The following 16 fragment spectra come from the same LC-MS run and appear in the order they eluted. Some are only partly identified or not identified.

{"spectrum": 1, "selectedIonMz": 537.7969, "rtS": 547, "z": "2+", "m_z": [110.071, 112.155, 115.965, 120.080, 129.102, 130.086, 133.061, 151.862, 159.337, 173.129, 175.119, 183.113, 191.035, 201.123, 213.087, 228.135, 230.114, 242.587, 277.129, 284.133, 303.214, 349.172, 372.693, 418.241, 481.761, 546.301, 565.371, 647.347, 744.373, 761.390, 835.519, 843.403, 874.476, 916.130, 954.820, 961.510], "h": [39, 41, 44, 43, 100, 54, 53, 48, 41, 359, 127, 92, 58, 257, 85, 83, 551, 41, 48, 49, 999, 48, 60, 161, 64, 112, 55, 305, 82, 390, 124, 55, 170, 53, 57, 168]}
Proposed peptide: LSINTQN[Deamidated]KR - very strong
Error: -3.4 ppm | Share of listed intensity explained: 74% | Bond coverage: 8 of 8 | Residues the ladder does not order: none
Assigned peaks: a(2) 173.129; y(1) 175.119; b(2)-H2O 183.113; b(2) 201.123; int(IN) 228.135; int(TQ) 230.114; y(2) 303.214; y(3) 418.241; y(4) 546.301; y(5) 647.347; y(6) 761.390; y(7) 874.476; y(8) 961.510

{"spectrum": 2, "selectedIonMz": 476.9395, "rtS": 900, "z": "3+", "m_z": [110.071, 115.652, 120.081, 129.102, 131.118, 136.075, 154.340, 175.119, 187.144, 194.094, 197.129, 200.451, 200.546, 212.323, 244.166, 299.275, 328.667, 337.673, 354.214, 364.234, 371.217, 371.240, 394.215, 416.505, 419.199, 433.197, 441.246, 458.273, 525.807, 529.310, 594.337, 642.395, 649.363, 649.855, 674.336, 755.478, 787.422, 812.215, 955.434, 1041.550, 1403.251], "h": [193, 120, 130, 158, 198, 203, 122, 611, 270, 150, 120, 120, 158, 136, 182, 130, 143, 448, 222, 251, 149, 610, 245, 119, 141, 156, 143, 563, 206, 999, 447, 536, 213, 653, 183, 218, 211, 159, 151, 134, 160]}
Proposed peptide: IQHH[Carbamidomethyl]TLLASPVR - moderate; alternatively IQH[Carbamidomethyl]HTLLASPVR - very weak
The site of the modification is ambiguous.
Assigned peaks (first sequence): imm. H 110.071; y(1) 175.119; int(PV) 197.129; b(5)-H2O^2+ 328.667; b(5)^2+ 337.673; y(3)-NH3 354.214; y(3) 371.240; b(6)^2+ 394.215; int(HH[Carbamidomethyl]T) 433.197; y(4)-NH3 441.246; y(4) 458.273; y(9)^2+ 525.807; y(5) 529.310; y(10)^2+ 594.337; y(6) 642.395; y(11)-H2O^2+ 649.363; y(11)-NH3^2+ 649.855; b(5) 674.336; y(7) 755.478; b(6) 787.422; b(9)-NH3 1041.550

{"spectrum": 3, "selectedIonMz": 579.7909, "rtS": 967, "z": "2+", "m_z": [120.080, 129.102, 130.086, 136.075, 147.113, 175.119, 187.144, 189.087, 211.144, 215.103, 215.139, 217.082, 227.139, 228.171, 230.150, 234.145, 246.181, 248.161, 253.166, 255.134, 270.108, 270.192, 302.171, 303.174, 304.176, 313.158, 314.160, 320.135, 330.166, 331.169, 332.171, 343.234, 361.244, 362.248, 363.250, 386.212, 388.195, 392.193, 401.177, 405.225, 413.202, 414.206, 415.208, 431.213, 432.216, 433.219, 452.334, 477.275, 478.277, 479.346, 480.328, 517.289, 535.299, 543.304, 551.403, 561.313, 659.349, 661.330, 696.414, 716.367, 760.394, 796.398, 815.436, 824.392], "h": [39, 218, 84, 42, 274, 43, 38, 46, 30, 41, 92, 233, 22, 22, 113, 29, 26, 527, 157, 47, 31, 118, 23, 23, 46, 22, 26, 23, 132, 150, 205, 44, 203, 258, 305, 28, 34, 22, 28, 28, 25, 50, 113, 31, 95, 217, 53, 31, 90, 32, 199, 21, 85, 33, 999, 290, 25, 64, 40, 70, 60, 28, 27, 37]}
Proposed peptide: VDEVGGE[Carbamidomethyl]ALGR - very weak; alternatively REDIFYTSK - very weak
The fragments do not clearly separate these candidates.
Assigned peaks (first sequence): y(1) 175.119; b(2) 215.103; y(6) 659.349; y(7) 716.367; y(8) 815.436

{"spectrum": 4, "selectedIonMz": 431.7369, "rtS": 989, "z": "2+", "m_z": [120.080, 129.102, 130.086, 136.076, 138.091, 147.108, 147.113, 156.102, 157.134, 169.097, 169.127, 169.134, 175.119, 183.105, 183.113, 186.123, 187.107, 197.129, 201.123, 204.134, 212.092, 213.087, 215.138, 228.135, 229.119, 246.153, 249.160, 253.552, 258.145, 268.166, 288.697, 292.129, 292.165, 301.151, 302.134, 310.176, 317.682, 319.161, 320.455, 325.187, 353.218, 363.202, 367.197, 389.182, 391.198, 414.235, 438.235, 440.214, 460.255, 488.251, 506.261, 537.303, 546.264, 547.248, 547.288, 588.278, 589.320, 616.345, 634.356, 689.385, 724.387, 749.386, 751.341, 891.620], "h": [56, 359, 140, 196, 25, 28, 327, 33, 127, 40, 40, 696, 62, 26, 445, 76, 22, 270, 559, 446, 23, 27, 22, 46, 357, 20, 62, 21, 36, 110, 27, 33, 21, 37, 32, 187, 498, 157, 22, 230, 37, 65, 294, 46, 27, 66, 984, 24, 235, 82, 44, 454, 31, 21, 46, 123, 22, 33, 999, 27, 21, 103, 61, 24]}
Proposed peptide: LDPVAGYK - very strong
Error: -0.4 ppm | Share of listed intensity explained: 71% | Bond coverage: 7 of 7 | Residues the ladder does not order: none
Assigned peaks: y(1)-H2O 129.102; y(1)-NH3 130.086; imm. Y 136.076; y(1) 147.113; int(PV-CO) 169.134; int(PV) 197.129; a(2) 201.123; int(DP) 213.087; int(VAG) 228.135; b(2) 229.119; int(PVA) 268.166; int(AGY) 292.129; y(2)-H2O 292.165; y(2) 310.176; y(6)^2+ 317.682; int(PVAG) 325.187; y(3) 367.197; int(VAGY) 391.198; y(4) 438.235; int(PVAGY) 488.251; y(5) 537.303; y(6) 634.356; y(7) 749.386

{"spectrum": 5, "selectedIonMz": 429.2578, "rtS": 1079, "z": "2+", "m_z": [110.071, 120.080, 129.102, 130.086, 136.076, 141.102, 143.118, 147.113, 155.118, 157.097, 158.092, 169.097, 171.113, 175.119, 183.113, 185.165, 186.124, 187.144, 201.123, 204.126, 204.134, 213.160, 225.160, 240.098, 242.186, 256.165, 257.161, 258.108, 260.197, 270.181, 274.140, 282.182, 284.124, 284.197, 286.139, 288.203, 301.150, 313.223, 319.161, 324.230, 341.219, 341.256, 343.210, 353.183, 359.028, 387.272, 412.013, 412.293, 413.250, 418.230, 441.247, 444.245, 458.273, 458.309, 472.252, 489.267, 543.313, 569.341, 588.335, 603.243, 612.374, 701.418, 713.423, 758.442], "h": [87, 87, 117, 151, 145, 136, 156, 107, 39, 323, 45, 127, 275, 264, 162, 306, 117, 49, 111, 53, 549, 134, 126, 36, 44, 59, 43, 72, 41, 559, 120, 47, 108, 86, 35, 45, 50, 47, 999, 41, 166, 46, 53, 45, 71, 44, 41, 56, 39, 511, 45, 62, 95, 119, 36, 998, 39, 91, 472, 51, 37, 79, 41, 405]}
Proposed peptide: VGLVAVD[Carbamidomethyl]K - moderate
Assigned peaks: a(2) 129.102; y(1)-NH3 130.086; int(GL-CO) 143.118; y(1) 147.113; b(2) 157.097; int(GL) 171.113; int(LV-CO) 185.165; int(LV) 213.160; a(3) 242.186; b(3) 270.181; int(LVA) 284.197; y(2)-H2O 301.150; y(2) 319.161; int(GLVA) 341.219; y(3) 418.230; y(4) 489.267; y(5) 588.335; y(6) 701.418; y(7) 758.442

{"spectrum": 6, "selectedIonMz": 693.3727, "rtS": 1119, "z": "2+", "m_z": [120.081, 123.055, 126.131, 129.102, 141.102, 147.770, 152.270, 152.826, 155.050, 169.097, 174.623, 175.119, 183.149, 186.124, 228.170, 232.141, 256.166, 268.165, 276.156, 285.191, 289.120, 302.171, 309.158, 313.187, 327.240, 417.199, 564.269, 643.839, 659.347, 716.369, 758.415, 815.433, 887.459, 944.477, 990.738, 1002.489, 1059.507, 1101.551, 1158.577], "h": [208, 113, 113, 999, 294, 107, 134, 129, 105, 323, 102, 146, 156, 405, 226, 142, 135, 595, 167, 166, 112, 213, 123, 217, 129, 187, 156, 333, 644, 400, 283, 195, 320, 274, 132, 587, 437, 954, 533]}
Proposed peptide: VKVDEVGGE[Carbamidomethyl]ALGR - very weak; alternatively VKVD[Carbamidomethyl]EVGGEALGR - very weak; alternatively VKVDE[Carbamidomethyl]VGGEALGR - very weak; alternatively VK[Carbamidomethyl]VDEVGGEALGR - very weak
The site of the modification is ambiguous.
Assigned peaks (first sequence): y(1) 175.119; b(2) 228.170; y(2) 232.141; b(3) 327.240; y(12)^2+ 643.839; y(6) 659.347; y(7) 716.369; y(8) 815.433; y(9) 944.477; y(10) 1059.507; y(11) 1158.577

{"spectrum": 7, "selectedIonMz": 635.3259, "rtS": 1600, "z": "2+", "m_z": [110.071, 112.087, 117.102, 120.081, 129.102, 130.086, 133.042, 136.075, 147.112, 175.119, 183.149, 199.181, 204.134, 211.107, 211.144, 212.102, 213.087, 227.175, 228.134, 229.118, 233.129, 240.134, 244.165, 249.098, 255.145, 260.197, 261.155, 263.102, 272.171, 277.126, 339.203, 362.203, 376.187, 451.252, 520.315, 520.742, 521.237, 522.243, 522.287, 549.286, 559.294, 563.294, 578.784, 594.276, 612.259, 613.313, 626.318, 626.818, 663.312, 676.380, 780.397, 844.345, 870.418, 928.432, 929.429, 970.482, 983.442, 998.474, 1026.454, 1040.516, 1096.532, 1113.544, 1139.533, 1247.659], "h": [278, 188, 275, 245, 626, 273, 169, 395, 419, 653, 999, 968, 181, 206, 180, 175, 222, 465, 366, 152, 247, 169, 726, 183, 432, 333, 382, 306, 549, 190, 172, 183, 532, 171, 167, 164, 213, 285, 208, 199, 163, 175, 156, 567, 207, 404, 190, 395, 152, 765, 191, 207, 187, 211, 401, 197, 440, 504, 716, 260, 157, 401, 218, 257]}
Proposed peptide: LLTEDIYQPR, carrying a sodium ion in place of a proton (+21.982 Da) at an undetermined site - strong
Assigned peaks: imm. R-NH3 112.087; imm. Y 136.075; y(1) 175.119; a(2) 199.181; b(2) 227.175; y(2)-NH3 255.145; y(2) 272.171; y(8)^2+ 522.243; y(4) 563.294; y(9)^2+ 578.784; b(5) 594.276; precursor-H2O^2+ 626.318; precursor-NH3^2+ 626.818; y(5) 676.380; b(7) 870.418; a(8) 970.482; b(8) 998.474; y(8)-NH3 1026.454; y(9)-NH3 1139.533

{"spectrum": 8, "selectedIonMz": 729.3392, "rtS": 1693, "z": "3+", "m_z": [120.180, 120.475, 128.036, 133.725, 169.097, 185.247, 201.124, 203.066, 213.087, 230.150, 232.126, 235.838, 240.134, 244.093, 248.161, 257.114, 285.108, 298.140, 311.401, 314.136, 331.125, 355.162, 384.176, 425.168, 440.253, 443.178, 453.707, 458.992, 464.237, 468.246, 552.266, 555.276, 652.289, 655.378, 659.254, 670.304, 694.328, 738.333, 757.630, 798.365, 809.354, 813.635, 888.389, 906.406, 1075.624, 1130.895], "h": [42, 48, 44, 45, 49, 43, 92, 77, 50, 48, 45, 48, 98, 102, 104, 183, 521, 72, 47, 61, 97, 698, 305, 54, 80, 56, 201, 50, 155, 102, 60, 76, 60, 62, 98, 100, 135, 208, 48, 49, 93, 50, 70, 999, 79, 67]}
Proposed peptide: [Delta:H(2)C(2)]-EEVPAADLSDQVPDTESETK - weak
Assigned peaks: int(PA) 169.097; int(LS) 201.124; int(SD) 203.066; int(PD) 213.087; y(2)-H2O 230.150; int(PAA) 240.134; int(DQ) 244.093; y(2) 248.161; a(2) 257.114; b(2) 285.108; int(PDT) 314.136; int(SDQ) 331.125; int(PAAD) 355.162; b(3) 384.176; int(PDTE) 443.178; y(8)^2+ 453.707; y(4) 464.237; int(PAADL) 468.246; b(5) 552.266; int(PAADLS) 555.276; int(PDTESE) 659.254; y(6) 694.328; b(7) 738.333; y(7) 809.354; y(8)-H2O 888.389; y(8) 906.406

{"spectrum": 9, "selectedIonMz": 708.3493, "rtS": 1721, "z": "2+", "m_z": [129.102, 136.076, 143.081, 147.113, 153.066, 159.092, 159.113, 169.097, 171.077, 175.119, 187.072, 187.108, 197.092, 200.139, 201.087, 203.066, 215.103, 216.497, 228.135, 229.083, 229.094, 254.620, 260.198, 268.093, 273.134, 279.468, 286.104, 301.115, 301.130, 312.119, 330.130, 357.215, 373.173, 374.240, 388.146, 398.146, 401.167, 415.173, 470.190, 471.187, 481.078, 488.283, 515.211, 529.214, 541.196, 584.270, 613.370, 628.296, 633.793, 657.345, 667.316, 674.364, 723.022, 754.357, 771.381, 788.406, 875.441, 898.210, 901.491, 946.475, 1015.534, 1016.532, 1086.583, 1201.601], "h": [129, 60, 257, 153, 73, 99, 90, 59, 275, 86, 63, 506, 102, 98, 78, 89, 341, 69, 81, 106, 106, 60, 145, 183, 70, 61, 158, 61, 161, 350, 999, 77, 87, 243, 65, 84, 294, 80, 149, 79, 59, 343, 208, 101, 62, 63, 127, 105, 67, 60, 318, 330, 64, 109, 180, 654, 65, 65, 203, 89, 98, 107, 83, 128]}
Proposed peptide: [Delta:H(2)C(2)]-TSDANINWNNLK - strong
Error: -0.0 ppm | Share of listed intensity explained: 68% | Bond coverage: 10 of 11 | Residues the ladder does not order: T1-S2
Assigned peaks: y(1)-H2O 129.102; y(1) 147.113; imm. W 159.092; int(DA) 187.072; a(2) 187.108; b(2)-H2O 197.092; int(NI-CO) 200.139; int(SD) 203.066; b(2) 215.103; int(NI) 228.135; int(NN) 229.094; y(2) 260.198; int(NW-CO) 273.134; int(DAN) 301.115; int(NW) 301.130; b(3)-H2O 312.119; b(3) 330.130; y(3)-NH3 357.215; a(4) 373.173; y(3) 374.240; int(SDAN) 388.146; b(4) 401.167; int(NWN) 415.173; y(4) 488.283; b(5) 515.211; int(NWNN) 529.214; b(6) 628.296; y(5) 674.364; y(6)-NH3 771.381; y(6) 788.406; y(7) 901.491; y(8) 1015.534; y(8) isotope 1016.532; y(10) 1201.601

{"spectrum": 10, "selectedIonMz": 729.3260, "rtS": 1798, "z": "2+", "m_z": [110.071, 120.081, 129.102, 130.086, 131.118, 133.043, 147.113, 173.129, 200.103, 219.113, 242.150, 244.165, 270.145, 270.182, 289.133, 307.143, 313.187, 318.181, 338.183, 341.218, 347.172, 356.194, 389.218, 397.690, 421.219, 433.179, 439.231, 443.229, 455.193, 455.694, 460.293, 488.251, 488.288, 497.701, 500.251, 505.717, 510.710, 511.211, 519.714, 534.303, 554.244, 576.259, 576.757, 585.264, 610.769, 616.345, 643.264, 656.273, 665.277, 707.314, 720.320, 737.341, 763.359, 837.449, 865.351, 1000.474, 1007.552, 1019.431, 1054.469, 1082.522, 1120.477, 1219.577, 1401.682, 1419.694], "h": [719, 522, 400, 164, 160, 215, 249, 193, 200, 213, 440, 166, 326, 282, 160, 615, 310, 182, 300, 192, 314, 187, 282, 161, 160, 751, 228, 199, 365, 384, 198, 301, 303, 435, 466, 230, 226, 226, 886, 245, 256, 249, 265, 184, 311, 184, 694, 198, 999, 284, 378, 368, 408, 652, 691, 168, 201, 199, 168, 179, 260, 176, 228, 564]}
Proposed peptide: unidentified

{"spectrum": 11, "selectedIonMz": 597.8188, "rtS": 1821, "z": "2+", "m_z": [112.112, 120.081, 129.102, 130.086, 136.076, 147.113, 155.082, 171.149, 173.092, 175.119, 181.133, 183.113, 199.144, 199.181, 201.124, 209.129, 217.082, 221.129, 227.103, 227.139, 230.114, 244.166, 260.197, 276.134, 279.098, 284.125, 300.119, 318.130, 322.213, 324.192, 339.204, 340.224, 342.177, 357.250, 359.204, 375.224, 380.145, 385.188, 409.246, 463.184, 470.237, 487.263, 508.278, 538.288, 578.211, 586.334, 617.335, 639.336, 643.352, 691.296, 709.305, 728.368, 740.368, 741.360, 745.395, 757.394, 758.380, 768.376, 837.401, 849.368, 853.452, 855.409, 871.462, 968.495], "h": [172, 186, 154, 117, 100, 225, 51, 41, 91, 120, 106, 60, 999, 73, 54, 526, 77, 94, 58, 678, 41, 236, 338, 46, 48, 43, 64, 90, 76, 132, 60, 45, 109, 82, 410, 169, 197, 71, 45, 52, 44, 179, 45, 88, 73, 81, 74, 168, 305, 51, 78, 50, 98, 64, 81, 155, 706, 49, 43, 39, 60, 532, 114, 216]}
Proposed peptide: [Delta:H(2)C(2)]-LSISETYDLK - strong
Error: +4.2 ppm | Share of listed intensity explained: 55% | Bond coverage: 8 of 9 | Residues the ladder does not order: L1-S2
Assigned peaks: a(1) 112.112; y(1)-H2O 129.102; y(1)-NH3 130.086; imm. Y 136.076; y(1) 147.113; int(SI-H2O) 183.113; a(2) 199.144; int(SI) 201.124; b(2)-H2O 209.129; int(SE) 217.082; b(2) 227.139; y(2) 260.197; int(YD) 279.098; int(SET-H2O) 300.119; int(SET) 318.130; b(3)-H2O 322.213; b(3) 340.224; y(3) 375.224; int(TYD) 380.145; b(4)-H2O 409.246; y(4) 538.288; y(5) 639.336; y(6) 768.376; y(7)-H2O 837.401; y(7) 855.409; y(8) 968.495

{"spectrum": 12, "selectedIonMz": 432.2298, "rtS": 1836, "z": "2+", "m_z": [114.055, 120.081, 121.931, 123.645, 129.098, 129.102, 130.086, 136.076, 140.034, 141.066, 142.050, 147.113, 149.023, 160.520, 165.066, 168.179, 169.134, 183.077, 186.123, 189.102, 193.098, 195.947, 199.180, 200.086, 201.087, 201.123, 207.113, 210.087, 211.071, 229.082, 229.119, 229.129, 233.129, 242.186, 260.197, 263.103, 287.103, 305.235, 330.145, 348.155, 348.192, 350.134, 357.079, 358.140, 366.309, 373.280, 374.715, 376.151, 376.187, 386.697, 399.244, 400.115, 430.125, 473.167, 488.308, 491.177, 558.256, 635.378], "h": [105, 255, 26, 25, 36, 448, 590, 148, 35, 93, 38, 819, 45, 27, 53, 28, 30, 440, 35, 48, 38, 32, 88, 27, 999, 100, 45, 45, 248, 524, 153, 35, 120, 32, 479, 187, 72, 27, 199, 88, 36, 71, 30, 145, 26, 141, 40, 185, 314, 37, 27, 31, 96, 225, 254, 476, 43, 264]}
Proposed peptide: [Delta:H(2)C(2)]-DSFDIIK - strong
Error: +1.6 ppm | Share of listed intensity explained: 77% | Bond coverage: 6 of 6 | Residues the ladder does not order: none
Assigned peaks: a(1) 114.055; imm. F 120.081; y(1)-H2O 129.102; y(1)-NH3 130.086; b(1) 142.050; y(1) 147.113; a(2) 201.087; int(DI-CO) 201.123; b(2)-H2O 211.071; b(2) 229.082; int(DI) 229.119; y(2)-H2O 242.186; y(2) 260.197; int(FD) 263.103; a(3) 348.155; int(SFD) 350.134; b(3)-H2O 358.140; y(3) 373.280; b(3) 376.151; int(FDI) 376.187; b(4)-H2O 473.167; y(4) 488.308; b(4) 491.177; y(5) 635.378

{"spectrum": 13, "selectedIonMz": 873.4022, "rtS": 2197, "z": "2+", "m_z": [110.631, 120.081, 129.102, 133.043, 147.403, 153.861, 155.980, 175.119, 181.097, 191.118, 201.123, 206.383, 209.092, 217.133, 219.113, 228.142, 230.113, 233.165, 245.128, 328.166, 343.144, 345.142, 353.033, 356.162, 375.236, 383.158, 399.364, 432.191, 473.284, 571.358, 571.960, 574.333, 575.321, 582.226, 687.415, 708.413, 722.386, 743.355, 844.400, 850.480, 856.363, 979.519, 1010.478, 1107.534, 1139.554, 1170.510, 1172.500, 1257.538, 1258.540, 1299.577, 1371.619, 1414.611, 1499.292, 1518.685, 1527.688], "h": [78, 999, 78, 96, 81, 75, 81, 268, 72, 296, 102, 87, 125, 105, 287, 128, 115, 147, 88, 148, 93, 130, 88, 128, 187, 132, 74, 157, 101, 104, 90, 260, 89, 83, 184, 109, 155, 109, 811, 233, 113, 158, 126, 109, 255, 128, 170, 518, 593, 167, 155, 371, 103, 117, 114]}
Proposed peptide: not identified

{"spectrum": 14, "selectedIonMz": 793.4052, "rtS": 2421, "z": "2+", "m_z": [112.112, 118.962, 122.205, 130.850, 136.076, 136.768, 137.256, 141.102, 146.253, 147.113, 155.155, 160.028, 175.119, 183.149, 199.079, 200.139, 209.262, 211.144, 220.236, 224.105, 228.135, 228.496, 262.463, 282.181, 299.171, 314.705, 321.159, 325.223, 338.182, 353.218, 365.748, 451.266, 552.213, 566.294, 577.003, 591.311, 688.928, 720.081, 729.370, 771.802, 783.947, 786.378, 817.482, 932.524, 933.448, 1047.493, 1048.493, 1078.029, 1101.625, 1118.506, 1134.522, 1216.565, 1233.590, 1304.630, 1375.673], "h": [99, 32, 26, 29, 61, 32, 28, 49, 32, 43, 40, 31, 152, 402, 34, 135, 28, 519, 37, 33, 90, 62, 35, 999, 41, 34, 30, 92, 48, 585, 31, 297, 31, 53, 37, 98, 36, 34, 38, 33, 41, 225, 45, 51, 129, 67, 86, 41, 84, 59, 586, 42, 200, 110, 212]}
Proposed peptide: [Delta:H(2)C(2)]-LAAAVSNFGYDLYR - strong
Error: +1.4 ppm | Share of listed intensity explained: 77% | Bond coverage: 11 of 13 | Residues the ladder does not order: L1-A2, G9-Y10
Assigned peaks: a(1) 112.112; imm. Y 136.076; y(1) 175.119; a(2) 183.149; b(2) 211.144; b(3) 282.181; y(2)-NH3 321.159; a(4) 325.223; y(2) 338.182; b(4) 353.218; y(3) 451.266; y(4) 566.294; y(6) 786.378; y(7) 933.448; y(8) 1047.493; y(8) isotope 1048.493; b(11)-NH3 1118.506; y(9) 1134.522; y(10)-NH3 1216.565; y(10) 1233.590; y(11) 1304.630; y(12) 1375.673

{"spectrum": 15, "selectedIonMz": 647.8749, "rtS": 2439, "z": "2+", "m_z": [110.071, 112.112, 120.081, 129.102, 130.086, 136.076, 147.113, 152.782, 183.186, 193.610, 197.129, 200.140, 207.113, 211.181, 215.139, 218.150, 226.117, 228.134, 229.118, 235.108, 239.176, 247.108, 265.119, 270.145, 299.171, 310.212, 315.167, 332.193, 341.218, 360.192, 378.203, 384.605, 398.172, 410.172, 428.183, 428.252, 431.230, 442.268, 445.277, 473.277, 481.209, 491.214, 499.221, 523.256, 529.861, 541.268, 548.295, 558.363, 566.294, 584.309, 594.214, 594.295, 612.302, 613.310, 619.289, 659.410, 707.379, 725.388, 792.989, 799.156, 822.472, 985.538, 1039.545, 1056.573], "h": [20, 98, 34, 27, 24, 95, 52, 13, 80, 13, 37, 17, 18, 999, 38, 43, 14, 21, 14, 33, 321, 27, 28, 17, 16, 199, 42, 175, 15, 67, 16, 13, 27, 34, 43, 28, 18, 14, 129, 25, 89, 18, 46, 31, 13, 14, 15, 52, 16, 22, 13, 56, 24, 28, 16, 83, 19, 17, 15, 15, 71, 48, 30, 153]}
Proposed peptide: [Delta:H(2)C(2)]-LVAYYTLINAK - strong
Error: +1.5 ppm | Share of listed intensity explained: 83% | Bond coverage: 9 of 10 | Residues the ladder does not order: L1-V2
Assigned peaks: a(1) 112.112; y(1)-H2O 129.102; y(1)-NH3 130.086; imm. Y 136.076; y(1) 147.113; int(TL-H2O) 197.129; y(2)-H2O 200.140; int(AY-CO) 207.113; a(2) 211.181; int(TL) 215.139; y(2) 218.150; int(IN) 228.134; int(AY) 235.108; b(2) 239.176; int(YT-H2O) 247.108; int(YT) 265.119; int(INA) 299.171; b(3) 310.212; y(3)-NH3 315.167; y(3) 332.193; int(LIN) 341.218; int(YTL-H2O) 360.192; int(YTL) 378.203; int(AYY) 398.172; int(YYT-H2O) 410.172; int(YYT) 428.183; y(4)-NH3 428.252; int(TLIN) 442.268; y(4) 445.277; b(4) 473.277; int(AYYT) 499.221; int(YYTL) 541.268; y(5) 558.363; y(6) 659.410; y(7) 822.472; y(8) 985.538; y(9)-NH3 1039.545; y(9) 1056.573

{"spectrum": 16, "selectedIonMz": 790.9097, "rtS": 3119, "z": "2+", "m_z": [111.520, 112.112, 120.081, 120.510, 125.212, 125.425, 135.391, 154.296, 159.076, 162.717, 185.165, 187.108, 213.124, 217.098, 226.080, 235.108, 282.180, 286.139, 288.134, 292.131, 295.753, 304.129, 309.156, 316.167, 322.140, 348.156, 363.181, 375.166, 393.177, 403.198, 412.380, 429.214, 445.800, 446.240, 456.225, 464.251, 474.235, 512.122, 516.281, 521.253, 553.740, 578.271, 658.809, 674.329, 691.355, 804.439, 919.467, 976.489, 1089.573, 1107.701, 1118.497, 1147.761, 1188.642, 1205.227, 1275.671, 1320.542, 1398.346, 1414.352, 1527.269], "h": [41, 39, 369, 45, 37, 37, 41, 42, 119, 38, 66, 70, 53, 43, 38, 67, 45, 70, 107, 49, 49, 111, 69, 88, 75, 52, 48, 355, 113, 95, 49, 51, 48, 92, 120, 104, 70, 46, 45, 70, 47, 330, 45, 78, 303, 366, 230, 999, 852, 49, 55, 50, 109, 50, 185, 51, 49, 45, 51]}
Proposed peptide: ASFSVLGDILGSAM[Carbamidomethyl]R - moderate
Assigned peaks: imm. F 120.081; b(2) 159.076; int(SV) 187.108; int(SF-H2O) 217.098; int(SF) 235.108; int(LGD) 286.139; b(3)-H2O 288.134; int(SFS-H2O) 304.129; int(SFS) 322.140; y(2) 363.181; b(4)-H2O 375.166; b(4) 393.177; b(5)-H2O 474.235; y(4) 521.253; y(5) 578.271; y(6)-NH3 674.329; y(6) 691.355; y(7) 804.439; y(8) 919.467; y(9) 976.489; y(10) 1089.573; y(11) 1188.642; y(12) 1275.671

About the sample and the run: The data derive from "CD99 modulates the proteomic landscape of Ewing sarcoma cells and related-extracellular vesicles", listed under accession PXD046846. The sample under study is from Homo sapiens. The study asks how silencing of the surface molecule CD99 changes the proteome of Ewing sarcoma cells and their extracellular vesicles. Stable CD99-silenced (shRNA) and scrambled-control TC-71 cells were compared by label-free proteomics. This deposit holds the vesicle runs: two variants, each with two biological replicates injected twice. Conditions of this sample: strain: TC-71; material: extracellular vesicles from cell culture medium; health: Ewing sarcoma; medium: IMDM with 10% vesicle-depleted fetal bovine serum; time: 24 h conditioning; extract: RIPA lysate, tryptic digest. The enzyme used for digestion was trypsin. Which instrument? Q Exactive.